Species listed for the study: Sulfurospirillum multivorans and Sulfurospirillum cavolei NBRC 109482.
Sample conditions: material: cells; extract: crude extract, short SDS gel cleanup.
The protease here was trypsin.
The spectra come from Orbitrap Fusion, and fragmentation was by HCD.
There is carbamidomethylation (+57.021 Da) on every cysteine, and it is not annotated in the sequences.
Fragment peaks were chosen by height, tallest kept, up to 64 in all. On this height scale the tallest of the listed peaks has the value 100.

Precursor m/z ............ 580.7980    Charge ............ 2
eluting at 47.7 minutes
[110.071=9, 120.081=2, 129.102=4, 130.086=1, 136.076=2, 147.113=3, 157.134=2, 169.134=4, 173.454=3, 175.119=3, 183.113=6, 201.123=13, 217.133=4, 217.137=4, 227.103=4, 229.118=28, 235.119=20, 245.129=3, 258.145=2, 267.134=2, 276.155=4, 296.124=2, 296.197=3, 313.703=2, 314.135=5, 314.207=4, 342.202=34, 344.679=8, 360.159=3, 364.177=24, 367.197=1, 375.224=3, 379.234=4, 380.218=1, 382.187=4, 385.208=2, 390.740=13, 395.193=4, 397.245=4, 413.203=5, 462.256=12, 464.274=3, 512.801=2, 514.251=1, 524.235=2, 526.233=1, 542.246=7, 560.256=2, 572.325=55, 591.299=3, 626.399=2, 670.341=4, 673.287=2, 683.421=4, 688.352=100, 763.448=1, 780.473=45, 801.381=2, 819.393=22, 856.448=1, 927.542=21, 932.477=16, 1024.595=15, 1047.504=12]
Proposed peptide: LDLMPESVEK (prob. 0.99)
Molecular formula: C50H85N11O18S
Precursor error: +1.7 ppm
Matched intensity: 51%
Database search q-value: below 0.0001
From protein: FeS oxidoreductase (SMUL_2100, A0AA86AM59)
Protein's organism: Sulfurospirillum multivorans
Annotation: 688.352 y6+, 342.202 b3+, 229.118 b2+, 819.393 y7+, 932.477 y8+, 201.123 a2+, 1047.504 y9+, 462.256 y4+, 344.679 y6++, 542.246 internal PESVE, 314.135 internal PES, 413.203 internal PESV, 314.207 a3+, 227.103 internal PE, 276.155 y2+, 670.341 y6-H2O+, 129.102 y1-H2O+, 360.159 internal DLM, 591.299 y5+, 375.224 y3+, 147.113 y1+, 258.145 y2-H2O+, 296.124 internal PES-H2O, 801.381 y7-H2O+, 130.086 y1-NH3+